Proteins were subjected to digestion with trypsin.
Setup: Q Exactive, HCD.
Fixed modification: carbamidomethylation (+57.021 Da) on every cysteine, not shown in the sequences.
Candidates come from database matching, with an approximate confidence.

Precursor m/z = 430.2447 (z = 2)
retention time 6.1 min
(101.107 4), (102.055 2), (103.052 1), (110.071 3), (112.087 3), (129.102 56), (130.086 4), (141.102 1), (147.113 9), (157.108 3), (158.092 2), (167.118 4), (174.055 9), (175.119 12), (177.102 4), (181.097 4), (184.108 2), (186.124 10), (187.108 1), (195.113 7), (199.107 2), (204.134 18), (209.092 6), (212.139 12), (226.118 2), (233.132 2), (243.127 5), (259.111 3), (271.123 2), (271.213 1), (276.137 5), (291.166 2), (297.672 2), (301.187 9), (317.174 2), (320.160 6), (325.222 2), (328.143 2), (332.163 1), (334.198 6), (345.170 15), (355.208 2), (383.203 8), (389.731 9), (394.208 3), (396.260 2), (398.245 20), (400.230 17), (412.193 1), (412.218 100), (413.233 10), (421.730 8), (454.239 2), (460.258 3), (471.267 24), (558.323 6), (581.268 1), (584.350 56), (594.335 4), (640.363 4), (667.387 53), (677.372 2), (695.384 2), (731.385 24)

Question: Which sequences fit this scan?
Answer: KM[+15.9949]IAPQR
ID confidence: very strong, 99%
Close rivals: n/a

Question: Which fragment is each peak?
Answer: 175.119 is y1 +R | 400.230 is y3 +PQ | 471.267 is y4 +A | 584.350 is y5 +I | 731.385 is y6 +M[+15.9949] | 276.137 is b2 +KM[+15.9949] | 460.258 is b4 +IA | 157.108 is y1-H2O | 158.092 is y1-NH3 | 383.203 is y3-NH3 | 454.239 is y4-NH3 | 667.387 is y6-CH4SO | 212.139 is b2-CH4SO | 259.111 is b2-NH3 | 325.222 is b3-CH4SO | 396.260 is b4-CH4SO | 101.107 is a1 | 398.245 is prec-CH4SO++ | 421.730 is prec-NH3++ | 332.163 is internal M[+15.9949]IA | 112.087 is immonium R-NH3

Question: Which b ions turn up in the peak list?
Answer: b2 and b4.

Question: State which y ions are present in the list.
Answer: y1, y3, y4, y5 and y6.

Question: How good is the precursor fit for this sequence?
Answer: The m/z should be 430.2446 in theory, so the error is +0.3 ppm.

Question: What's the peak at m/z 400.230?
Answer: Assignment for m/z 400.230: y3, i.e. the last 3 residues (PQR), charge 1+.